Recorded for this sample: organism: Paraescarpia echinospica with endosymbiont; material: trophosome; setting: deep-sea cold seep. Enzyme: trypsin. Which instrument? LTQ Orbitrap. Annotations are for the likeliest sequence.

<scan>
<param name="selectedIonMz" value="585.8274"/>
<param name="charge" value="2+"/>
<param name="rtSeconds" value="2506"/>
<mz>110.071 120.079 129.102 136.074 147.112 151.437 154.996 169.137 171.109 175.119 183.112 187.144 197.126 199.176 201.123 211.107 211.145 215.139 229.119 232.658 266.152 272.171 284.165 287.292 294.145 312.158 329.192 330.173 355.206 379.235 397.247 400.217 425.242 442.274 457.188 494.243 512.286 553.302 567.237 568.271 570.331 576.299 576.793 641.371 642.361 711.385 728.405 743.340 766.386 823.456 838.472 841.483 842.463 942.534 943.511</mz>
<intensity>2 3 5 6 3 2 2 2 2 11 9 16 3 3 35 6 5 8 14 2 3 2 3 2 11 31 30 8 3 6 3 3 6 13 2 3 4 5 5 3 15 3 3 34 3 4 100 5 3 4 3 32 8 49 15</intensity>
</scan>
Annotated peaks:
175.12  y1 +R
329.19  y3 +PG
442.27  y4 +L
570.33  y5 +Q
641.37  y6 +A
728.41  y7 +S
841.48  y8 +L
942.53  y9 +T
229.12  b2 +EV
842.46  b8
553.30  y5-NH3
711.39  y7-NH3
211.11  b2-H2O
312.16  b3-H2O
425.24  b4-H2O
201.12  a2
187.14  internal TL-CO
197.13  internal TL-H2O
211.15  internal LP
215.14  internal TL
400.22  internal LSAQ
Putative peptide: EVTLSAQLPGR
Assignment confidence: 99%
Modifications: none
Chemical formula: C50H87N15O17
Theoretical neutral mass: 1169.6404 Da
Bonds covered: 8 of 10